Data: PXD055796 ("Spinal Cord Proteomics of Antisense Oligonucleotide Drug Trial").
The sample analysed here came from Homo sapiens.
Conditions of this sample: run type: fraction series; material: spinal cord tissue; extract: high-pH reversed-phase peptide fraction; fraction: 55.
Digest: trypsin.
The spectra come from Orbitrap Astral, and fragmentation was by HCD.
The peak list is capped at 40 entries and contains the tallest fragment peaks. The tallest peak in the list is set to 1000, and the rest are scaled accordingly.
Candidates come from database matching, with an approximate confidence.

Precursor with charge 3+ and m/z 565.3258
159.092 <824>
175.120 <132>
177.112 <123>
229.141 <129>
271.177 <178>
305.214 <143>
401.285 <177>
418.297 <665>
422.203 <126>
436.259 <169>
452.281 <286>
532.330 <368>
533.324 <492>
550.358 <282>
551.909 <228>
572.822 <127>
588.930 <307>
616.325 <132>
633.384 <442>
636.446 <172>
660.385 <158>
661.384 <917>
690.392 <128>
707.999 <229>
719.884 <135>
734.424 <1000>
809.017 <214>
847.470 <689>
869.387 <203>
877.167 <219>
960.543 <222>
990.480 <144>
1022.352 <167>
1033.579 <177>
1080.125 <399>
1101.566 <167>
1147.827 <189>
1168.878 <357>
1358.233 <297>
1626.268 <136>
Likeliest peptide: (tmtpro)-LDQWLTTMLLR
Match probability: 99%
Mods: a TMTpro tag on the N-terminus | Calculated monoisotopic mass: 1692.9558 Da | Bond coverage: 9 of 10 | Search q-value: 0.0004 | Residues the ladder does not order: none
Annotated peaks:
159.092 → imm W
175.120 → y1
271.177 → y2-NH3
305.214 → whole tag
401.285 → y3
418.297 → b1
532.330 → y4
533.324 → b2
572.822 → y9-NH3++
633.384 → y5
661.384 → b3
734.424 → y6
847.470 → b4
960.543 → b5
1033.579 → y8